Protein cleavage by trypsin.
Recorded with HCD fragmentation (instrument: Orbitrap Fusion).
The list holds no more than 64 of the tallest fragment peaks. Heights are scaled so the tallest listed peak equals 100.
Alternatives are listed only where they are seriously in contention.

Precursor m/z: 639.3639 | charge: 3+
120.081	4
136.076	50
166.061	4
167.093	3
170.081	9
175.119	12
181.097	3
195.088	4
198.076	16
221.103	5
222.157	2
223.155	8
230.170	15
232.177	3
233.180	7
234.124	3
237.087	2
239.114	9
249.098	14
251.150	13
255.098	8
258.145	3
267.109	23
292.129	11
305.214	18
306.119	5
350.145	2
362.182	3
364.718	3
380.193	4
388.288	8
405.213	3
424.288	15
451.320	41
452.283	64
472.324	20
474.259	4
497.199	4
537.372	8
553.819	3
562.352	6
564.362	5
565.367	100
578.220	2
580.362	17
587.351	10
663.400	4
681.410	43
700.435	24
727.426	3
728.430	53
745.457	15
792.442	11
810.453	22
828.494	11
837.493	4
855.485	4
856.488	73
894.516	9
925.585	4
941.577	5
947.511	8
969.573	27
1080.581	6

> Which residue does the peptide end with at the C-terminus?
K = lysine.

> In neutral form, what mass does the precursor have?
Result 1915.070 Da; calc: (m/z − 1.00728) × 3.

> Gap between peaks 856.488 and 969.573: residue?
The gap comes to 113.085. The residue that fits is leucine or isoleucine (L/I), residue mass 113.084.

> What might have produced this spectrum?
[TMTpro]-FLYQLHETEK[TMTpro] 99%

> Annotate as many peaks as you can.
ion	m/z
immonium F	120.08
immonium Y	136.08
internal-LH-CO	223.16
internal-HE-CO	239.11
internal-HE-H2O	249.10
internal-LH	251.15
internal-HE	267.11
internal-YQ	292.13
cleaved tag	305.21
internal-LHE-H2O	362.18
internal-LHE	380.19
internal-LYQ	405.21
a1	424.29
y1	451.32
b1	452.28
y5++	474.26
internal-HETE	497.20
a2	537.37
b6++	553.82
y2-H2O	562.35
b2	565.37
y2	580.36
y3-H2O	663.40
y3	681.41
a3	700.44
b3	728.43
y4-H2O	792.44
y4	810.45
a4	828.49
b4	856.49
a5	941.58
y5	947.51
b5	969.57

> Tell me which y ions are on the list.
y1, y2, y3, y4 and y5.

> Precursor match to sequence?
Theory gives m/z 639.3640; the error is then -0.1 ppm.